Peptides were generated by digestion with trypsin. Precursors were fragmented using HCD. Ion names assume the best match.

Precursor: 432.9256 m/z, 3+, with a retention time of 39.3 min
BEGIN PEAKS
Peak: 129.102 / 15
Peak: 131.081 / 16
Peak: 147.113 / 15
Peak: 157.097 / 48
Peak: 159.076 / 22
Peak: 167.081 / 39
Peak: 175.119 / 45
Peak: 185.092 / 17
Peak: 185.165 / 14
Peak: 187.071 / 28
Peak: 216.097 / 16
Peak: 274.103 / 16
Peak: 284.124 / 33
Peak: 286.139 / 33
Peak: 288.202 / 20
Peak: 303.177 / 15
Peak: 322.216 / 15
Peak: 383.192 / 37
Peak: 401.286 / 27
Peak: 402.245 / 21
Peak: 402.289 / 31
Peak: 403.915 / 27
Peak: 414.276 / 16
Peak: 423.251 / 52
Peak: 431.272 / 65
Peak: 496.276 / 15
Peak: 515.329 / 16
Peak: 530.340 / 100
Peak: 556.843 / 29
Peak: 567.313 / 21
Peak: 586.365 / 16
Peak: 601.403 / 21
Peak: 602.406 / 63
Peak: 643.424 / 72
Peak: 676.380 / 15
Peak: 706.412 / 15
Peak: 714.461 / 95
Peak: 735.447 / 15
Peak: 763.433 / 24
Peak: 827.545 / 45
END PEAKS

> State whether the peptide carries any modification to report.
No, there is none to report.

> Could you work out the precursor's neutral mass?
Multiplying (m/z − 1.00728) by 3 gives a neutral mass of 1295.755 Da.

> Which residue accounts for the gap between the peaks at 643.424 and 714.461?
The interval measures 71.037 and matches alanine (A), residue mass 71.037.

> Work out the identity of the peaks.
- y1, 147.113
- y3, 431.272
- y4, 530.340
- y5, 643.424
- y5^2, 322.216
- y6, 714.461
- y7, 827.545
- y7^2, 414.276
- y10^2, 556.843
- y11^3, 403.915
- b2, 185.092
- y1-H2O, 129.102
- b2-H2O, 167.081
- b11-NH3^2, 567.313
- a2, 157.097
- int. GE-CO, 159.076
- int. GE, 187.071
- int. PGE, 284.124
- int. GEV, 286.139
- int. PGEV, 383.192
- int. PGEVL, 496.276

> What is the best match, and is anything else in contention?
* SPGEVLALVQRK: 99%